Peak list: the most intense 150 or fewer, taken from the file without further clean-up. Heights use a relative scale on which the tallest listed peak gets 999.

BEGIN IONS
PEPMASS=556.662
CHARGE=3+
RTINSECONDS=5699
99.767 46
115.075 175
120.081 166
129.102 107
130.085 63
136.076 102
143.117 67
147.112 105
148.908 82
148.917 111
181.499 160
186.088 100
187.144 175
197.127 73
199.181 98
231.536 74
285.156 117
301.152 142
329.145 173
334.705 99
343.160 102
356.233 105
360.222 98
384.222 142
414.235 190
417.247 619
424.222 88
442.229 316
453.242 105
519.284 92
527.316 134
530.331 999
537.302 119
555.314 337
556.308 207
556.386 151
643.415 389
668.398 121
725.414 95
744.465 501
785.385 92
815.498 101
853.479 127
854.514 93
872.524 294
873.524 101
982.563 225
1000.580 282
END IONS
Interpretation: IGDGVLIGAGATILGNVK
Certainty: 0.99
Competing matches: none close
Elemental formula: C74H130N20O23
Bond coverage: 12 of 17
Precursor neutral mass: 1666.964 Da
Residues the ladder does not order: I1-G4, N16-V17
Assignments:
y1-H2O: 129.102
y1-NH3: 130.085
a2: 143.117
y1: 147.112
internal GAG: 186.088
internal LGN: 285.156
internal AGAT: 301.152
internal GDGV: 329.145
b4: 343.160
y3: 360.222
internal LGNV: 384.222
a5: 414.235
y4: 417.247
b5-H2O: 424.222
b5: 442.229
y5: 530.331
b6-H2O: 537.302
y6: 643.415
b7: 668.398
b8: 725.414
y7: 744.465
y8: 815.498
b10: 853.479
y9-H2O: 854.514
y9: 872.524
y9 13C: 873.524
y11-H2O: 982.563
y11: 1000.580

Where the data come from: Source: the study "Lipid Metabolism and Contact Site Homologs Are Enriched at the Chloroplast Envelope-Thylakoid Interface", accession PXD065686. The sample originates from Lathyrus oleraceus. Experimental condition: material: chloroplast membrane fraction; extract: sucrose gradient membrane fraction, in-gel tryptic digest. Peptides were generated by digestion with trypsin. Instrument = Orbitrap Eclipse.